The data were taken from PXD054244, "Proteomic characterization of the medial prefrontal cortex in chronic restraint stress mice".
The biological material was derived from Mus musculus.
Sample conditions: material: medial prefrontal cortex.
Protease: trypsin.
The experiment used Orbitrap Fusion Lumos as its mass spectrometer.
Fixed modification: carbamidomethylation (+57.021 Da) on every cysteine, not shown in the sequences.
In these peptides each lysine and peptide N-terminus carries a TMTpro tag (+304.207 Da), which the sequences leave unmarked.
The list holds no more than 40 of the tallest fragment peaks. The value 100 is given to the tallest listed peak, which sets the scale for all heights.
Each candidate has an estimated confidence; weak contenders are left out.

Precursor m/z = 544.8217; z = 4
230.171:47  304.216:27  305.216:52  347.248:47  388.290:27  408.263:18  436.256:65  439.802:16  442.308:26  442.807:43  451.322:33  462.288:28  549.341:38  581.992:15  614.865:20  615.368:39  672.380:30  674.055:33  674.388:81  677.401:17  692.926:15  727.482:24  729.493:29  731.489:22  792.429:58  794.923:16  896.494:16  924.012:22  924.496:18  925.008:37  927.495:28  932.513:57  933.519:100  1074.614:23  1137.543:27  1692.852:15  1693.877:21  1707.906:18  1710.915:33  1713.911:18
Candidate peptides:
#1 MLQDTEDKRK (confidence 0.99)
Modifications: only the fixed ones | Molecular formula: C75[13C]21H165N19[15N]6O28S | Theoretical neutral mass: 2175.2503 Da | Mass error: +3.4 ppm | Cleavages seen: 7 of 9 | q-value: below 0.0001 | Order not shown by the fragments: T5-D7
Assignments: 436.256 = b1, 792.429 = b4, 305.216 = cleaved tag, 347.248 = y3^3+, 549.341 = b2, 451.322 = y1, 462.288 = y6^3+, 304.216 = y2^2+, 1137.543 = b7, 408.263 = a1, 677.401 = b3, 692.926 = y6^2+